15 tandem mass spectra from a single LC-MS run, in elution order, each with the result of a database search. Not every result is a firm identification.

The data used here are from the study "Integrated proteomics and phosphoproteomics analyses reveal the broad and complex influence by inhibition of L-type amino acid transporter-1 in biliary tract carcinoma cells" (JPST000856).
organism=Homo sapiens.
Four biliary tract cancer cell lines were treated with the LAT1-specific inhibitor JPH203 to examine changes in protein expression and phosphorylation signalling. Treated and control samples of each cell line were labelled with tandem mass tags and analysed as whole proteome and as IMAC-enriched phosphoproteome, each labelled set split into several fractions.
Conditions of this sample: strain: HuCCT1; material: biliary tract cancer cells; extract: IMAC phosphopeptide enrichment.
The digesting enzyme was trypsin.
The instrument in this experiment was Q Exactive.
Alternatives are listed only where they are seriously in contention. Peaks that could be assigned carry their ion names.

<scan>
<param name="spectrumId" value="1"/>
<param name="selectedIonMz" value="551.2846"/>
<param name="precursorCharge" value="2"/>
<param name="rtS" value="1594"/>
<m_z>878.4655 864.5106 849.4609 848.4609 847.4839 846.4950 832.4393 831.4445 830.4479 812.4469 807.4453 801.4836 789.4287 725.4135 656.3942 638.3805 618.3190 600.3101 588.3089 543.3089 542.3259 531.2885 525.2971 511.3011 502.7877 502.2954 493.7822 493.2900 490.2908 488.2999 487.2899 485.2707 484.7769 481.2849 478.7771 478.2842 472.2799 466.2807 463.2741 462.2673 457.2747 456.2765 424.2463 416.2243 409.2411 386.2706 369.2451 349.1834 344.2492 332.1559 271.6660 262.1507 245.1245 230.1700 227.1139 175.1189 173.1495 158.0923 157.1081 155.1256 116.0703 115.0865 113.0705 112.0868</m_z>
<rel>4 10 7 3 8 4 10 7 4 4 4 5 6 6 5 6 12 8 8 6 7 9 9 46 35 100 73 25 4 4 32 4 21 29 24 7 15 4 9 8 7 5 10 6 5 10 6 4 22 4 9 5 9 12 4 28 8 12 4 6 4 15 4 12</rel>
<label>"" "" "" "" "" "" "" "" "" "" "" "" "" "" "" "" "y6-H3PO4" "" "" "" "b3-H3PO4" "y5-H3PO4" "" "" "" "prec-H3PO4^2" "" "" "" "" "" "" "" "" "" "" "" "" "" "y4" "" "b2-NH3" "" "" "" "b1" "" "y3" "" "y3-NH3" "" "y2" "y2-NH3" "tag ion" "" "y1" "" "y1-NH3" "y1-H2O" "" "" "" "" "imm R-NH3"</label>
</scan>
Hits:
#1 [TMT6plex]-RSS[Phospho]LSSR | very likely
Monoisotopic mass: 1100.5542 Da | Precursor mass error: +0.4 ppm | Order not shown by the fragments: S2-S3

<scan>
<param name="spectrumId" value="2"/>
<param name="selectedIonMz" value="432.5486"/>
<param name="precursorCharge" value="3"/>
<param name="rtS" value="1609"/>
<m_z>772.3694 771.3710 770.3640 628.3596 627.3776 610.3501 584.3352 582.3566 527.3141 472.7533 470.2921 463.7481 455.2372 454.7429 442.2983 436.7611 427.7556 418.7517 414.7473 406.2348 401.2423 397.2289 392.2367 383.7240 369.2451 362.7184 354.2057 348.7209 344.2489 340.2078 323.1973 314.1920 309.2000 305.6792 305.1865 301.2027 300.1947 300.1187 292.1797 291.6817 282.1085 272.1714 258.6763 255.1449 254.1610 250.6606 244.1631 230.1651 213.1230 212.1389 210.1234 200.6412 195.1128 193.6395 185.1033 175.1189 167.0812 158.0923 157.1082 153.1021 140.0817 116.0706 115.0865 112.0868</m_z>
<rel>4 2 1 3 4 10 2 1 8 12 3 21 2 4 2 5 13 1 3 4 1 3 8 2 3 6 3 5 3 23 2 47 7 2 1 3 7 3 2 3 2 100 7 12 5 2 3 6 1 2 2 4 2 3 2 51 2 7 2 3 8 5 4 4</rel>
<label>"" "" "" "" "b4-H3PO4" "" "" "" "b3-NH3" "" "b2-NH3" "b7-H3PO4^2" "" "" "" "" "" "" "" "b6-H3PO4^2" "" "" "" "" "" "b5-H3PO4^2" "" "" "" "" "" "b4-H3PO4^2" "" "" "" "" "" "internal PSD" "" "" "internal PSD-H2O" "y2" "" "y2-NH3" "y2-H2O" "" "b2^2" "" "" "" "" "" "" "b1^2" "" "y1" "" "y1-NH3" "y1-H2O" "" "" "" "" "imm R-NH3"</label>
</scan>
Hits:
#1 [TMT6plex]-RTGT[Phospho]PSDPR | very likely
#2 [TMT6plex]-RTGTPS[Phospho]DPR | long shot
The fragments leave the site open.
Monoisotopic mass: 1294.6234 Da | Precursor mass error: +0.5 ppm | Order not shown by the fragments: G3-D7

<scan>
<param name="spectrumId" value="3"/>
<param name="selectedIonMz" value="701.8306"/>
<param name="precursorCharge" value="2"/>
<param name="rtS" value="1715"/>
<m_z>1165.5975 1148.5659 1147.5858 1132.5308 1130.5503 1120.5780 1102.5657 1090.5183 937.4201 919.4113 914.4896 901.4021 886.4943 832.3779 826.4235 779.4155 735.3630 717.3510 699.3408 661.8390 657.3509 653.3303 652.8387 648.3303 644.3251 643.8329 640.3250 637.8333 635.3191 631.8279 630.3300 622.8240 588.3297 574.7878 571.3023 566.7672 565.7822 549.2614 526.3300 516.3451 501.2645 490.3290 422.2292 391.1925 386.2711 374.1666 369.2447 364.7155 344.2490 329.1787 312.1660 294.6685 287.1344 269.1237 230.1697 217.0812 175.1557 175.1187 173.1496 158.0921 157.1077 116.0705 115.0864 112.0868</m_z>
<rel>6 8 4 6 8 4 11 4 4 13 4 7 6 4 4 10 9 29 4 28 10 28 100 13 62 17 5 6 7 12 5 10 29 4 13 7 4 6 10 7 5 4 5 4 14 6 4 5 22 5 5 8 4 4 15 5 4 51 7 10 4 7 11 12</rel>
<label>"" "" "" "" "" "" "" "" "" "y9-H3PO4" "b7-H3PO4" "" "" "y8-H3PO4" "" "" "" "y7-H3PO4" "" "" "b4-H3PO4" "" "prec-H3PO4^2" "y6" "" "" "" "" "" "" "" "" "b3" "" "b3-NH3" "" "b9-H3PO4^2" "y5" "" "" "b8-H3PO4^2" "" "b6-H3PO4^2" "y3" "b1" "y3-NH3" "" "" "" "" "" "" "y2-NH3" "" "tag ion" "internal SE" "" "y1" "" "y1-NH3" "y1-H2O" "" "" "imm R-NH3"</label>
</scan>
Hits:
#1 [TMT6plex]-RSDS[Phospho]VSASER | near certain
Monoisotopic mass: 1401.6452 Da | Precursor mass error: +1.0 ppm | Order not shown by the fragments: S2-D3, S6-A7, S8-E9

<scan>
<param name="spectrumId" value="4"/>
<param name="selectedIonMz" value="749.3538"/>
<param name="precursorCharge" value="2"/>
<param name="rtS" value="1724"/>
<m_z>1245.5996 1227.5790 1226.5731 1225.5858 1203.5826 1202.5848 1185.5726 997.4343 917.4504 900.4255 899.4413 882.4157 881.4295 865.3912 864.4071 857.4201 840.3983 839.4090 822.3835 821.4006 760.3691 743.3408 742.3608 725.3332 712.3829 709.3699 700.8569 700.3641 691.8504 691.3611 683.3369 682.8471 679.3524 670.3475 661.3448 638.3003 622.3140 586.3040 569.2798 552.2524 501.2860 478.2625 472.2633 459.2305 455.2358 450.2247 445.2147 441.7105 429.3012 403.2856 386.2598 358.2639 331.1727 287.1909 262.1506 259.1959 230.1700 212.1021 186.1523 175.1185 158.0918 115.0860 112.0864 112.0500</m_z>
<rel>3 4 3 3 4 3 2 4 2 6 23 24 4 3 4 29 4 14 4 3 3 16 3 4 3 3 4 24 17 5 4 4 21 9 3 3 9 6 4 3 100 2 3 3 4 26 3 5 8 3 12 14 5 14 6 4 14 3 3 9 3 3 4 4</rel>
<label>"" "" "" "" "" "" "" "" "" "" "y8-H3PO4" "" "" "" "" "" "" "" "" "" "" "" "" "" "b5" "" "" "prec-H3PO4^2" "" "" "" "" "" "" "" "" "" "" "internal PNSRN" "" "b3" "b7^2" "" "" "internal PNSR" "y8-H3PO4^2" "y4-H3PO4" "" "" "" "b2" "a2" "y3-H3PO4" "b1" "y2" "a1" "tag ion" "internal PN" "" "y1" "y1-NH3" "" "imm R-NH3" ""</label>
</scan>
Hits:
#1 [TMT6plex]-GVDPNSRNS[Phospho]SR | very likely
#2 [TMT6plex]-GVDPNSRNSS[Phospho]R | long shot
The fragments leave the site open.
Monoisotopic mass: 1496.6936 Da | Precursor mass error: -0.4 ppm | Order not shown by the fragments: P4-N5, S6-R7, N8-S9

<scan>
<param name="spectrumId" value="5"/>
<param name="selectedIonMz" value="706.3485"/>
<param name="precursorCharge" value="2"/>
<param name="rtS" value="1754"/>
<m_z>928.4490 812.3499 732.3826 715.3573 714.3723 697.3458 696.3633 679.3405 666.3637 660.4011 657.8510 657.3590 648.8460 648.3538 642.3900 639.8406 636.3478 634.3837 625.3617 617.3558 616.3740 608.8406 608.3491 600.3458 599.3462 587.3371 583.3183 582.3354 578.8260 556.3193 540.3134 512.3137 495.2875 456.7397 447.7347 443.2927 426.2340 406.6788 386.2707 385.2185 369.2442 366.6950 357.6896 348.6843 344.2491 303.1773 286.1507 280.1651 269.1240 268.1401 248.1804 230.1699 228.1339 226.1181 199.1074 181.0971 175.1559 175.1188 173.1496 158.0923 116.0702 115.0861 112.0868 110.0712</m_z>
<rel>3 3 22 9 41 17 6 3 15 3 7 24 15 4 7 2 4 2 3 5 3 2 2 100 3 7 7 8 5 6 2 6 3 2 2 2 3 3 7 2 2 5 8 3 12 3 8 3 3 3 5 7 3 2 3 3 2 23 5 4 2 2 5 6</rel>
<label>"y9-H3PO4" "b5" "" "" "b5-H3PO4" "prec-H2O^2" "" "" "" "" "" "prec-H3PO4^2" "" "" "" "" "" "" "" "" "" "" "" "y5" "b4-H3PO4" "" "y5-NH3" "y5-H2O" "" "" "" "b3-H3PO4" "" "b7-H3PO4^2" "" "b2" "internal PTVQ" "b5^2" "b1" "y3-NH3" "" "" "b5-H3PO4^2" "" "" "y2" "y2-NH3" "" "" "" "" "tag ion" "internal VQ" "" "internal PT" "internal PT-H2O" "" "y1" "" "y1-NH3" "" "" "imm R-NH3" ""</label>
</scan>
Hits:
#1 [TMT6plex]-RGS[Phospho]SDPTVQR | likely
#2 [TMT6plex]-RGSS[Phospho]DPTVQR | long shot
The fragments leave the site open.

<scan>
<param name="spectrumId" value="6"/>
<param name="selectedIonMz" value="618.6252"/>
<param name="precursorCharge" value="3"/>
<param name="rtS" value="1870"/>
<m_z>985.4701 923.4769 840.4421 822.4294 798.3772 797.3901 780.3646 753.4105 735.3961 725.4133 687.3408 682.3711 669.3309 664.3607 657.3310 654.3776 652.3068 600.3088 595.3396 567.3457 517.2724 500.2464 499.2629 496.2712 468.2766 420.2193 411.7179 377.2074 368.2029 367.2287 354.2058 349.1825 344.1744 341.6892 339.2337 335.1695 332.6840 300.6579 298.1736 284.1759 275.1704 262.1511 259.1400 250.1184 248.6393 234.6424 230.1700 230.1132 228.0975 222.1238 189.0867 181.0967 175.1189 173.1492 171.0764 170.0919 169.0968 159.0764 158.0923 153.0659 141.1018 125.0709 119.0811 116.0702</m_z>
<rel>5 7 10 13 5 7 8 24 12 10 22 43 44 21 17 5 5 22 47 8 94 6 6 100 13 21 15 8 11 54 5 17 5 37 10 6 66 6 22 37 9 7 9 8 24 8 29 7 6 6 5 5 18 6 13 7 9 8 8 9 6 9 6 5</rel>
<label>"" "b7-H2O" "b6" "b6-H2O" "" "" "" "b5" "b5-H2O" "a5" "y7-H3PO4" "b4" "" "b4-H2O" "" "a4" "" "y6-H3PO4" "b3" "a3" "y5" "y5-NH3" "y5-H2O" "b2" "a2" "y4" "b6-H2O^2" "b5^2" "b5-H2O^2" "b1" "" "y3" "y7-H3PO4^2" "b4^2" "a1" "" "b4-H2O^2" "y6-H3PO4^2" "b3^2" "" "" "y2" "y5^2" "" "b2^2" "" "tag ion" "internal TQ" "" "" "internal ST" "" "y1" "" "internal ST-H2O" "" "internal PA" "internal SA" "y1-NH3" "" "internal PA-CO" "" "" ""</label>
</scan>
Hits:
#1 [TMT6plex]-HEVSASTQST[Phospho]PASSR | near certain
Monoisotopic mass: 1852.8519 Da | Precursor mass error: +1.0 ppm | Order not shown by the fragments: T7-T10

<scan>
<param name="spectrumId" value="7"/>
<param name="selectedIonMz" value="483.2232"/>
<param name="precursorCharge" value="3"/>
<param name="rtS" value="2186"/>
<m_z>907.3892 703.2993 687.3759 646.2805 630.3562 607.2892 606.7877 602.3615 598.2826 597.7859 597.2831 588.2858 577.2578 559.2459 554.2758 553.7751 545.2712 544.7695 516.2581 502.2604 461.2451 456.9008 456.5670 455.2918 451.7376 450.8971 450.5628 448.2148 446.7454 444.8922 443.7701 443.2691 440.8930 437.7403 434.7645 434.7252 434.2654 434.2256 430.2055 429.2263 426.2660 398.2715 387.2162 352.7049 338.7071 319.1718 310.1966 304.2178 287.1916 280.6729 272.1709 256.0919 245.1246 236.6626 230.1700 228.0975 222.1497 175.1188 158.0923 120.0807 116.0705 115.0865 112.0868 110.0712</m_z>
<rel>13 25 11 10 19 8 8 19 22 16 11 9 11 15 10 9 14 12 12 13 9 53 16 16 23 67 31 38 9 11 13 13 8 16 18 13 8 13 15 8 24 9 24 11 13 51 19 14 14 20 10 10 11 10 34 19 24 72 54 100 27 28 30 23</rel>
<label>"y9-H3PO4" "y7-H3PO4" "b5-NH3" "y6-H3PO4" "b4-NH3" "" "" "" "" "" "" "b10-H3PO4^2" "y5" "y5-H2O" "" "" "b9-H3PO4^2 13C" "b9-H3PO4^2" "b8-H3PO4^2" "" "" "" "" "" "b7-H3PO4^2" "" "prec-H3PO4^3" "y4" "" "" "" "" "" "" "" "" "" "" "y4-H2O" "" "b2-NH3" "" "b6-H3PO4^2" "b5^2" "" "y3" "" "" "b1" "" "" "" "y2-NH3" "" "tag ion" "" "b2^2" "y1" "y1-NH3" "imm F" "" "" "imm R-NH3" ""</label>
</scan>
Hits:
#1 [TMT6plex]-GRGFGS[Phospho]EEGSR | near certain
Monoisotopic mass: 1446.6456 Da | Precursor mass error: +1.5 ppm | Order not shown by the fragments: G3-G5, G9-S10

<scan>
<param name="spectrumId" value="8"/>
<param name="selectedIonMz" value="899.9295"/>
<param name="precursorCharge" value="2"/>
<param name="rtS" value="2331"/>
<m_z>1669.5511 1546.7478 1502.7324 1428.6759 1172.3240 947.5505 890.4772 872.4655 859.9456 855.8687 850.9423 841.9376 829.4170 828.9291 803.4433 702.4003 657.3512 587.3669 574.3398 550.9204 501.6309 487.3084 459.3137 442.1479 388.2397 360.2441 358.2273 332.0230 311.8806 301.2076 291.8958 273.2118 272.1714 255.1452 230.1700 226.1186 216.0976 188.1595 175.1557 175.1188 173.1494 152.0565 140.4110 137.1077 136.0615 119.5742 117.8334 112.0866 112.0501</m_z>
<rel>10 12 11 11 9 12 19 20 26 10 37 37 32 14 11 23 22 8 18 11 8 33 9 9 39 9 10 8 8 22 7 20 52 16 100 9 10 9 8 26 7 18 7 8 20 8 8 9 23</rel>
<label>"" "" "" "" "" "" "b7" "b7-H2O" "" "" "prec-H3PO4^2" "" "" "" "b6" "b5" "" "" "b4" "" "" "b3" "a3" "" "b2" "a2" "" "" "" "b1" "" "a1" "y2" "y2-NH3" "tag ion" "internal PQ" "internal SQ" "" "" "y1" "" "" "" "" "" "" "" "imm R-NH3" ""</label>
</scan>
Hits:
#1 [TMT6plex]-ASVSQTSPQSASS[Phospho]PR | toss-up
#2 [TMT6plex]-ASVSQTS[Phospho]PQSASSPR | toss-up
The fragments leave the site open.

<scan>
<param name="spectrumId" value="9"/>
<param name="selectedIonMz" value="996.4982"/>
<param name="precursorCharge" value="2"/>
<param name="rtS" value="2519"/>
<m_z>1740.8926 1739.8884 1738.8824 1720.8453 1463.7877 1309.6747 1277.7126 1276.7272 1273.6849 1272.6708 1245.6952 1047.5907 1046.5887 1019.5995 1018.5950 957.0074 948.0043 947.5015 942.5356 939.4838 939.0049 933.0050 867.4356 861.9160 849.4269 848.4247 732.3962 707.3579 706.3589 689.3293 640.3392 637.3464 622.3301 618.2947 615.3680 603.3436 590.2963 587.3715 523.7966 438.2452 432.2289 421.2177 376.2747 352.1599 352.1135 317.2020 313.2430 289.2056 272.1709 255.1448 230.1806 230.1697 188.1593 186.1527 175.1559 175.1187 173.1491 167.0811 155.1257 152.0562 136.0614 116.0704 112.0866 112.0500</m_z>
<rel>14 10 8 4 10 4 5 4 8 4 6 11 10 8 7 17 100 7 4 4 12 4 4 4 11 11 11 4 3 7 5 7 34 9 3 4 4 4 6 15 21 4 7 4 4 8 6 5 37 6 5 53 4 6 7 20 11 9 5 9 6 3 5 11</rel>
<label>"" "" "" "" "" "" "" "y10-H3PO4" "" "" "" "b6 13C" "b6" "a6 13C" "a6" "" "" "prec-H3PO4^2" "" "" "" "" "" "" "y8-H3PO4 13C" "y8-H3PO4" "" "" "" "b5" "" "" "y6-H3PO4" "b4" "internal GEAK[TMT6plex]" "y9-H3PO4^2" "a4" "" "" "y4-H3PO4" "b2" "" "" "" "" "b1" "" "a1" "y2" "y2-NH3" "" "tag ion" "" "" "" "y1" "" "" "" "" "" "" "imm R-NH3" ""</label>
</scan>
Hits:
#1 [TMT6plex]-SDGEAK[TMT6plex]PEPSPS[Phospho]PR | very likely
Monoisotopic mass: 1990.9767 Da | Precursor mass error: +2.6 ppm | Order not shown by the fragments: G3-E4, P7-S12

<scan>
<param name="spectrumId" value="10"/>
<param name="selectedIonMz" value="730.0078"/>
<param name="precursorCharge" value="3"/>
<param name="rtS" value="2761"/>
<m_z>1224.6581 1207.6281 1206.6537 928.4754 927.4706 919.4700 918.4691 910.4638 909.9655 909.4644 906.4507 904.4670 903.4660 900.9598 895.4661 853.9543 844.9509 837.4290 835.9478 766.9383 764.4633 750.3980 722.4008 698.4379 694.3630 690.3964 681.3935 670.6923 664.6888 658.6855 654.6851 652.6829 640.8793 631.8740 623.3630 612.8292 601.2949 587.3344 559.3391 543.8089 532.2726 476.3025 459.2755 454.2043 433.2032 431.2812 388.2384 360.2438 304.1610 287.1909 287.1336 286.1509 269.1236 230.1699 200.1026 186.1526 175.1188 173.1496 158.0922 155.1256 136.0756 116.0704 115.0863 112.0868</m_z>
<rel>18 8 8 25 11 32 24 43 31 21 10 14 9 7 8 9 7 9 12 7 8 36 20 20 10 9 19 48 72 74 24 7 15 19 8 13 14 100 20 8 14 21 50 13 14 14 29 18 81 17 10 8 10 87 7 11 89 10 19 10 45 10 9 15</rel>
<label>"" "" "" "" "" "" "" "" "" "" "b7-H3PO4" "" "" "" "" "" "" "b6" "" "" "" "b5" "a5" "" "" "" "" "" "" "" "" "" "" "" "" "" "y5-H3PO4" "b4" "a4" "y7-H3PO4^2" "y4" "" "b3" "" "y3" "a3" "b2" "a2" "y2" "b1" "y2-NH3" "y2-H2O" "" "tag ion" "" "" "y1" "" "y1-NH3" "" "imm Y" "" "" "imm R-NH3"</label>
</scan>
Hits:
#1 [TMT6plex]-GTAQYSS[Phospho]QK[TMT6plex]S[Phospho]VEER | near certain
Monoisotopic mass: 2187.0016 Da | Precursor mass error: -0.0 ppm | Order not shown by the fragments: S7-S10

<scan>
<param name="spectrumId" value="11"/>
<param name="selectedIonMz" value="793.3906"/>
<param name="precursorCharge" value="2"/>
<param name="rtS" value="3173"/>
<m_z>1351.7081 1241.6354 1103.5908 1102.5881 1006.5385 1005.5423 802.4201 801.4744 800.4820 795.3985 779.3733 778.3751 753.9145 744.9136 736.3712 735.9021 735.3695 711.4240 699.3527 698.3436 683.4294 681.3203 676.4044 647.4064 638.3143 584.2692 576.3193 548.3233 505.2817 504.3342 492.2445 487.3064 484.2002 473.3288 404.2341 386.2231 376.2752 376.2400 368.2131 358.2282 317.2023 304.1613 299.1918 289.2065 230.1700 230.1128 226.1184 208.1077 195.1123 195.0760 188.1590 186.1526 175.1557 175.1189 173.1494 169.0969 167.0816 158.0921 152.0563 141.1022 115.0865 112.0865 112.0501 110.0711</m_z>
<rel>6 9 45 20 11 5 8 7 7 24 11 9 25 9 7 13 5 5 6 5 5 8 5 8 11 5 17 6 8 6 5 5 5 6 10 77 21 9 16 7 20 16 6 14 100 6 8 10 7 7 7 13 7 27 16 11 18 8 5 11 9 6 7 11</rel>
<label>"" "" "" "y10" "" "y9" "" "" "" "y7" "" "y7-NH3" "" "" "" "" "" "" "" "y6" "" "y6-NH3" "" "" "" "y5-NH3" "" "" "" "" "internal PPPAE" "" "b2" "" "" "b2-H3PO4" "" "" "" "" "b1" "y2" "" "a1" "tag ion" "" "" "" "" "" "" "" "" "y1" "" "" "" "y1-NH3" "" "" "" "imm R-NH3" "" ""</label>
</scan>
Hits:
#1 [TMT6plex]-SS[Phospho]PPLPPPAEER | very likely
Monoisotopic mass: 1584.7752 Da | Precursor mass error: -5.4 ppm | Order not shown by the fragments: P4-L5, P7-E10

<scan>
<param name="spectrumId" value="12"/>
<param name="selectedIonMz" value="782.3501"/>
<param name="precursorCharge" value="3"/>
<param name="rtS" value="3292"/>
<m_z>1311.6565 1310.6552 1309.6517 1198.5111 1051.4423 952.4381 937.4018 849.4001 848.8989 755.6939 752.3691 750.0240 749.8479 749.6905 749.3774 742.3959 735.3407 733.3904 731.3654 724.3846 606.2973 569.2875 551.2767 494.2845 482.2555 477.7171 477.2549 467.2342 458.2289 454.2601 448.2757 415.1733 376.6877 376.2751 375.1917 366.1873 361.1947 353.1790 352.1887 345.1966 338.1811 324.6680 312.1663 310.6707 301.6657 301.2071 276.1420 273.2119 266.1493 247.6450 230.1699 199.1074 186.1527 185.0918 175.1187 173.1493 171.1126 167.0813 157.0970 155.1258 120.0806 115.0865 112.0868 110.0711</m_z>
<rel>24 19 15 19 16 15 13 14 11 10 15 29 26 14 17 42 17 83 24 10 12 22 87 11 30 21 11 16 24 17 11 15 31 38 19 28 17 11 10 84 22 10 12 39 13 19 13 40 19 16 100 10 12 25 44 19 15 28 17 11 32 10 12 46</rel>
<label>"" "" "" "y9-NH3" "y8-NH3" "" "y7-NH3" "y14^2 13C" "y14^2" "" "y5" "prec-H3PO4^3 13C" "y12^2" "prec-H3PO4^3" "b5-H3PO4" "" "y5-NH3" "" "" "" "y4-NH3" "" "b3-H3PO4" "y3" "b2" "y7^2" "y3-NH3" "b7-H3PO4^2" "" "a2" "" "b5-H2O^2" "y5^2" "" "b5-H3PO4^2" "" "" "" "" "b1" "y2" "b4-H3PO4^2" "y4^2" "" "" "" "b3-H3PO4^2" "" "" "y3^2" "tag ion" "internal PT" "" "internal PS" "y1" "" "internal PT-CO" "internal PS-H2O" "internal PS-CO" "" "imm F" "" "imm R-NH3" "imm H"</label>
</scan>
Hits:
#1 [TMT6plex]-DHS[Phospho]PTPSVFNSDEERYR | very likely
#2 [TMT6plex]-DHSPT[Phospho]PSVFNSDEERYR | long shot
The fragments leave the site open.
Monoisotopic mass: 2344.0324 Da | Precursor mass error: -1.7 ppm | Order not shown by the fragments: P4-T5, P6-N10, S11-D12

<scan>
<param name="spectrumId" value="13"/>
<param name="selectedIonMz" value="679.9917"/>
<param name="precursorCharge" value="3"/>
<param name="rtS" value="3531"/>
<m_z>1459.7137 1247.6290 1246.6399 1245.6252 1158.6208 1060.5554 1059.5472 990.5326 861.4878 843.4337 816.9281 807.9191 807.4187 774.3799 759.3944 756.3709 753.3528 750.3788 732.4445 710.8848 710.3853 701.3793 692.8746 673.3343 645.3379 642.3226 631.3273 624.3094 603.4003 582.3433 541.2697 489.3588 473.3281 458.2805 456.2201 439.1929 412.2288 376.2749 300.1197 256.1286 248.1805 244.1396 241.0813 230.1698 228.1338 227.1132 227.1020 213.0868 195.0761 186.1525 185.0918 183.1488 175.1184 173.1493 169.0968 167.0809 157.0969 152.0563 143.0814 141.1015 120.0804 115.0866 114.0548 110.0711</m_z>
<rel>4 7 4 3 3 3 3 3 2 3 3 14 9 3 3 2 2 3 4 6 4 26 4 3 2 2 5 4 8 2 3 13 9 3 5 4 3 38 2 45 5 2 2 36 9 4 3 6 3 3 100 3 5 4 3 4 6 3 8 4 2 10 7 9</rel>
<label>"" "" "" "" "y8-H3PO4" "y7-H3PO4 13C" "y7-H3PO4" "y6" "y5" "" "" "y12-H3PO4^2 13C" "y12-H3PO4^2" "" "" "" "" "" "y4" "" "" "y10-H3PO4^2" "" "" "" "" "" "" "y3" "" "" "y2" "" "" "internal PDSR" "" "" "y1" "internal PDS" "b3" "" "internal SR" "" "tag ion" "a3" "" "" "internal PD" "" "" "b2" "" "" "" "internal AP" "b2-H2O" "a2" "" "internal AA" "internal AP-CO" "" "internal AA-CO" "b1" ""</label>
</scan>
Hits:
#1 [Acetyl]-AAAAPDSRVS[Phospho]EEENLK[TMT6plex] | likely
#2 [Acetyl]-AAAAPDS[Phospho]RVSEEENLK[TMT6plex] | long shot
The fragments leave the site open.

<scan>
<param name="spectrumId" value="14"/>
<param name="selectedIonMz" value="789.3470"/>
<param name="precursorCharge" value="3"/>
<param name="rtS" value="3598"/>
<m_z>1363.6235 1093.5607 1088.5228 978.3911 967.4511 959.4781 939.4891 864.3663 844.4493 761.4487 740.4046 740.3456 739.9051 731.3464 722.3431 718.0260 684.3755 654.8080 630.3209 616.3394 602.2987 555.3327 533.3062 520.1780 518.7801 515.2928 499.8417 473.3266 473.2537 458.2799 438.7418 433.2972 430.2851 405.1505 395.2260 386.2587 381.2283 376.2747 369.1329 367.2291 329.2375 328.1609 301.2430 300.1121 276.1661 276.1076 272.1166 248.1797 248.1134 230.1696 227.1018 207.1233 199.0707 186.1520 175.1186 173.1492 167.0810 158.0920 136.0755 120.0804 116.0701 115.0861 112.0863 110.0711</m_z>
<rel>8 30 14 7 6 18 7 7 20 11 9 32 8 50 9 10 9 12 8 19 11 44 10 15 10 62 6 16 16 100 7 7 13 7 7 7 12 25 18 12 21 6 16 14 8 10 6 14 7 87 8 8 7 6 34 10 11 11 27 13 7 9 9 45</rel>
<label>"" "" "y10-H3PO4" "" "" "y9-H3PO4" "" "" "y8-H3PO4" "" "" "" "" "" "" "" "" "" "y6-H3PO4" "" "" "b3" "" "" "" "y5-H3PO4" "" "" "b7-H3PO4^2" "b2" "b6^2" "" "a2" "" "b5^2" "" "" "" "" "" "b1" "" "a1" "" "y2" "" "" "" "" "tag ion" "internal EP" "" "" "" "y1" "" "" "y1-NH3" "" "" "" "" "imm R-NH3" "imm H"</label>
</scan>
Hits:
#1 [TMT6plex]-VEPPHSS[Phospho]HEDLTDGLS[Phospho]TR | likely
#2 [TMT6plex]-VEPPHS[Phospho]SHEDLTDGLS[Phospho]TR | long shot
#3 [TMT6plex]-VEPPHSS[Phospho]HEDLT[Phospho]DGLSTR | long shot
The fragments leave the site open.

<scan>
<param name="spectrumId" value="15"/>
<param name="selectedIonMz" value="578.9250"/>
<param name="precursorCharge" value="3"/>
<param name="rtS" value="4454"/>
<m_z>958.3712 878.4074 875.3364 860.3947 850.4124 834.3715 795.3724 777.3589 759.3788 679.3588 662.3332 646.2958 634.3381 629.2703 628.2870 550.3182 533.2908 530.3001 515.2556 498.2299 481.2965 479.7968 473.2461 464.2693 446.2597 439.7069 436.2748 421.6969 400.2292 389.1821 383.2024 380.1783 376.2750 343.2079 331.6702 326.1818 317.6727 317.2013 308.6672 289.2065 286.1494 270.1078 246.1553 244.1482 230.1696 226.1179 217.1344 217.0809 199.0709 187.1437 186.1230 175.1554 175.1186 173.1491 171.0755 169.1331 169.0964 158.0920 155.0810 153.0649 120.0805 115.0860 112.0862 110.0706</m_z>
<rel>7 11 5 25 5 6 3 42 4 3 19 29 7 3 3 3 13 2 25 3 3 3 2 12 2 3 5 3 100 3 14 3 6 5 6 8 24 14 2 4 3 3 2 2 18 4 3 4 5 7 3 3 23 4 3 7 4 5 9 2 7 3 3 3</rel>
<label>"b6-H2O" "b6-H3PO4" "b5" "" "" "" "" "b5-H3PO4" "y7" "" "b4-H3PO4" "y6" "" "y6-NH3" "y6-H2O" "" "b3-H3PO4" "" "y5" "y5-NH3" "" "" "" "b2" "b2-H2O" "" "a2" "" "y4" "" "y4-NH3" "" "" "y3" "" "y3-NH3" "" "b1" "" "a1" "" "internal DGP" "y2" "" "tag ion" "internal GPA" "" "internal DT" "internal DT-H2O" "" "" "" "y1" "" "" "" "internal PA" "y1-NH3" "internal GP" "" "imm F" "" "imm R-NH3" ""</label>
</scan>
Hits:
#1 [TMT6plex]-SFS[Phospho]EDTLMDGPAR | near certain
Monoisotopic mass: 1733.7535 Da | Precursor mass error: -0.2 ppm | Order not shown by the fragments: S3-D5